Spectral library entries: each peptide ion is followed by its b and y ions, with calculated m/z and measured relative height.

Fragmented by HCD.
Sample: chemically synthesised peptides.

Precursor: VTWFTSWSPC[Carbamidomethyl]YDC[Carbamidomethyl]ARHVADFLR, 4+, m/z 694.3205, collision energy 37
#1 175.119, 36.91 [y1]
#2 201.123, 28.15 [b2]
#3 288.203, 5.55 [y2]
#4 387.203, 4.85 [b3]
#5 435.271, 60.06 [y3]
#6 542.804, 4.51 [y9(2+)]
#7 593.940, 25.76 [y14(3+)]
#8 621.336, 12.08 [y5]
#9 622.819, 33.64 [y10(2+)]
#10 680.333, 13.57 [y11(2+)]
#11 720.404, 5.70 [y6]
#12 761.865, 31.10 [y12(2+)]
#13 841.880, 39.87 [y13(2+)]
#14 857.463, 14.18 [y7]
#15 890.406, 100.00 [y14(2+)]
#16 933.922, 47.63 [y15(2+)]
#17 1026.962, 11.60 [y16(2+)]
#18 1070.478, 12.65 [y17(2+)]
#19 1121.002, 8.93 [y18(2+)]

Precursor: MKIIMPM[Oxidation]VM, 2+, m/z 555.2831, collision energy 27
#1 150.058, 20.04 [y1]
#2 249.127, 24.65 [y2]
#3 260.143, 10.24 [b2]
#4 357.706, 8.33 [b6(2+)]
#5 373.227, 13.51 [b3]
#6 396.162, 5.42 [y3]
#7 431.223, 18.86 [b7(2+)]
#8 480.758, 2.53 [b8(2+)]
#9 486.311, 31.57 [b4]
#10 493.215, 100.00 [y4]
#11 617.351, 52.64 [b5]
#12 624.255, 36.13 [y5]
#13 714.404, 1.85 [b6]
#14 737.339, 1.57 [y6]
#15 850.424, 3.23 [y7]
#16 861.440, 38.33 [b7]
#17 960.508, 16.72 [b8]
#18 978.518, 2.15 [y8]

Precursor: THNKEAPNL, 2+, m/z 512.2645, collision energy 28
#1 132.102, 8.40 [y1]
#2 239.114, 100.00 [b2]
#3 246.145, 11.75 [y2]
#4 341.169, 4.95 [b6(2+)]
#5 343.198, 68.95 [y3]
#6 353.157, 10.98 [b3]
#7 389.696, 18.43 [b7(2+)]
#8 414.235, 15.88 [y4]
#9 446.717, 21.26 [b8(2+)]
#10 461.741, 52.00 [y8(2+)]
#11 481.252, 14.18 [b4]
#12 610.294, 11.43 [b5]
#13 671.372, 11.33 [y6]
#14 681.331, 59.91 [b6]
#15 778.384, 6.12 [b7]
#16 785.415, 66.06 [y7]
#17 892.427, 9.09 [b8]

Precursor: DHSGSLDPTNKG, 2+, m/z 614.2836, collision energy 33
#1 204.134, 17.48 [y2]
#2 253.093, 100.00 [b2]
#3 316.156, 0.82 [y6(2+)]
#4 318.177, 12.90 [y3]
#5 340.125, 18.40 [b3]
#6 356.648, 0.64 [b7(2+)]
#7 397.147, 3.79 [b4]
#8 405.175, 1.34 [b8(2+)]
#9 419.225, 3.31 [y4]
#10 455.699, 0.84 [b9(2+)]
#11 484.179, 6.40 [b5]
#12 516.278, 66.50 [y5]
#13 556.770, 7.68 [y11(2+)]
#14 576.768, 0.91 [b11(2+)]
#15 597.263, 15.61 [b6]
#16 631.305, 3.94 [y6]
#17 712.290, 46.78 [b7]
#18 744.389, 1.92 [y7]
#19 809.342, 1.05 [b8]
#20 831.421, 1.88 [y8]
#21 888.442, 8.18 [y9]
#22 910.390, 4.23 [b9]
#23 975.474, 19.30 [y10]
#24 1024.433, 3.92 [b10]

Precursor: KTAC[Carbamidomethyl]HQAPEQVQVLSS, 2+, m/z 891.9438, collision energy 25
#1 193.082, 2.52 [y2]
#2 230.150, 0.55 [b2]
#3 301.187, 0.63 [b3]
#4 306.166, 1.86 [y3]
#5 405.234, 2.29 [y4]
#6 461.218, 1.19 [b4]
#7 512.237, 0.69 [b9(2+)]
#8 533.293, 5.92 [y5]
#9 576.267, 6.42 [b10(2+)]
#10 598.277, 4.05 [b5]
#11 625.801, 14.18 [b11(2+)]
#12 632.361, 0.96 [y6]
#13 689.830, 70.21 [b12(2+)]
#14 726.335, 6.26 [b6]
#15 739.364, 100.00 [b13(2+)]
#16 795.906, 70.12 [b14(2+)]
#17 797.372, 19.36 [b7]
#18 839.422, 34.40 [b15(2+)]
#19 894.425, 0.70 [b8]
#20 986.515, 6.80 [y9]
#21 1023.468, 3.09 [b9]
#22 1057.552, 2.42 [y10]
#23 1151.526, 3.68 [b10]
#24 1185.611, 0.79 [y11]
#25 1250.595, 8.06 [b11]
#26 1378.653, 2.75 [b12]
#27 1477.722, 1.02 [b13]

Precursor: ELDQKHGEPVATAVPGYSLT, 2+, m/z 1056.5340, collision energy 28
#1 233.150, 2.04 [y2]
#2 243.134, 1.38 [b2]
#3 483.245, 2.98 [y4]
#4 602.801, 1.34 [b11(2+)]
#5 614.314, 1.22 [b5]
#6 637.319, 100.00 [y6]
#7 653.325, 1.48 [b12(2+)]
#8 688.844, 5.59 [b13(2+)]
#9 736.388, 6.55 [y7]
#10 738.378, 5.54 [b14(2+)]
#11 751.373, 0.86 [b6]
#12 808.395, 1.31 [b7]
#13 937.437, 14.54 [b8]
#14 940.463, 2.19 [b18(2+)]
#15 1034.490, 1.06 [b9]
#16 1133.559, 5.04 [b10]
#17 1204.596, 3.62 [b11]
#18 1305.643, 2.08 [b12]
#19 1376.680, 9.56 [b13]
#20 1475.749, 38.60 [b14]

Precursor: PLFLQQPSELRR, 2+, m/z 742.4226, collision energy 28
#1 175.119, 100.00 [y1]
#2 211.144, 61.82 [b2]
#3 358.213, 82.52 [b3]
#4 444.304, 47.80 [y3]
#5 471.297, 25.51 [b4]
#6 507.278, 4.83 [y8(2+)]
#7 563.820, 18.31 [y9(2+)]
#8 599.355, 32.89 [b5]
#9 637.354, 66.41 [y10(2+)]
#10 693.896, 21.70 [y11(2+)]
#11 727.414, 57.13 [b6]
#12 757.432, 75.20 [y6]
#13 885.490, 36.38 [y7]
#14 1013.549, 24.00 [y8]
#15 1040.541, 17.19 [b9]
#16 1126.633, 12.32 [y9]
#17 1273.701, 5.13 [y10]
#18 1309.726, 58.25 [b11]

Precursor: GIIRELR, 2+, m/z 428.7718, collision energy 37
#1 171.113, 26.34 [b2]
#2 175.119, 84.08 [y1]
#3 220.653, 1.54 [b4(2+)]
#4 284.197, 4.29 [b3]
#5 285.174, 4.24 [b5(2+)]
#6 287.177, 4.29 [y4(2+)]
#7 288.203, 100.00 [y2]
#8 343.719, 10.75 [y5(2+)]
#9 417.246, 34.38 [y3]
#10 440.298, 39.33 [b4]
#11 569.341, 41.53 [b5]
#12 573.347, 2.09 [y4]
#13 682.425, 9.60 [b6]
#14 686.431, 2.11 [y5]

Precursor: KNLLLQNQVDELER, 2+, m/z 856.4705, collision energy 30
#1 175.119, 29.79 [y1]
#2 243.145, 23.75 [b2]
#3 304.162, 9.41 [y2]
#4 356.229, 39.43 [b3]
#5 417.246, 23.51 [y3]
#6 469.313, 48.19 [b4]
#7 546.288, 58.30 [y4]
#8 582.397, 41.72 [b5]
#9 622.318, 1.72 [y10(2+)]
#10 661.315, 27.93 [y5]
#11 678.859, 1.99 [y11(2+)]
#12 710.456, 16.39 [b6]
#13 735.402, 2.06 [y12(2+)]
#14 760.384, 27.20 [y6]
#15 792.423, 5.84 [y13(2+)]
#16 824.499, 6.19 [b7]
#17 888.442, 31.37 [y7]
#18 952.557, 6.21 [b8]
#19 1002.485, 77.98 [y8]
#20 1051.626, 7.47 [b9]
#21 1130.544, 100.00 [y9]
#22 1166.653, 13.92 [b10]
#23 1243.628, 95.70 [y10]
#24 1295.695, 3.48 [b11]
#25 1356.712, 34.81 [y11]
#26 1469.796, 13.87 [y12]
#27 1583.839, 3.25 [y13]

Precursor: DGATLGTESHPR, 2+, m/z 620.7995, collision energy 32
#1 173.056, 21.66 [b2]
#2 175.119, 3.13 [y1]
#3 244.093, 33.37 [b3]
#4 272.172, 30.83 [y2]
#5 345.140, 29.35 [b4]
#6 363.680, 1.45 [y6(2+)]
#7 392.191, 7.34 [y7(2+)]
#8 409.231, 6.79 [y3]
#9 448.733, 10.51 [y8(2+)]
#10 458.225, 3.22 [b5]
#11 496.263, 17.02 [y4]
#12 499.257, 13.79 [y9(2+)]
#13 515.246, 1.44 [b6]
#14 534.775, 3.11 [y10(2+)]
#15 563.286, 3.37 [y11(2+)]
#16 616.294, 0.46 [b7]
#17 625.305, 12.67 [y5]
#18 726.353, 17.53 [y6]
#19 745.336, 0.39 [b8]
#20 783.374, 100.00 [y7]
#21 832.368, 0.33 [b9]
#22 896.458, 29.57 [y8]
#23 969.427, 1.81 [b10]
#24 997.506, 11.90 [y9]
#25 1066.480, 0.11 [b11]
#26 1068.543, 0.53 [y10]

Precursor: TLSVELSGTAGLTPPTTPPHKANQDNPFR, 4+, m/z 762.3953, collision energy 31
#1 175.119, 14.01 [y1]
#2 215.139, 22.03 [b2]
#3 302.171, 5.44 [b3]
#4 474.241, 3.68 [y12(3+)]
#5 530.282, 5.59 [b5]
#6 533.283, 18.01 [y4]
#7 545.275, 6.06 [y9(2+)]
#8 573.957, 9.33 [y15(3+)]
#9 606.308, 58.50 [y16(3+)]
#10 613.805, 6.66 [y10(2+)]
#11 662.331, 10.15 [y11(2+)]
#12 710.858, 47.68 [y12(2+)]
#13 761.381, 8.20 [y13(2+)]
#14 787.420, 2.62 [b8]
#15 811.905, 7.90 [y14(2+)]
#16 860.432, 33.76 [y15(2+)]
#17 890.411, 6.39 [y7]
#18 908.958, 100.00 [y16(2+)]
#19 915.803, 2.60 [y26(3+)]
#20 959.482, 19.34 [y17(2+)]
#21 959.504, 19.34 [b10]
#22 961.449, 14.44 [y8]
#23 982.509, 2.71 [y28(3+)]
#24 1016.526, 8.84 [b11]
#25 1044.535, 9.17 [y19(2+)]
#26 1089.544, 3.17 [y9]
#27 1323.655, 5.46 [y11]
#28 1323.667, 5.46 [y25(2+)]
#29 1420.708, 12.77 [y12]

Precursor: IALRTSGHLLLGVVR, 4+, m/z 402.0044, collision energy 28
#1 175.119, 15.04 [y1]
#2 185.128, 5.64 [b2]
#3 272.184, 1.91 [y5(2+)]
#4 274.187, 13.40 [y2]
#5 317.191, 1.89 [b9(3+)]
#6 373.256, 8.07 [y3]
#7 418.741, 100.00 [b8(2+)]
#8 430.277, 76.37 [y4]
#9 453.798, 1.38 [y8(2+)]
#10 474.296, 14.49 [y13(3+)]
#11 475.283, 53.42 [b9(2+)]
#12 482.309, 0.96 [y9(2+)]
#13 497.975, 61.08 [y14(3+)]
#14 531.825, 13.59 [b10(2+)]
#15 543.361, 88.82 [y5]
#16 576.348, 1.50 [y11(2+)]
#17 588.367, 1.19 [b11(2+)]
#18 616.877, 1.12 [b12(2+)]
#19 656.445, 55.42 [y6]
#20 699.415, 7.00 [b7]
#21 769.529, 13.83 [y7]
#22 836.474, 13.84 [b8]
#23 949.558, 1.40 [b9]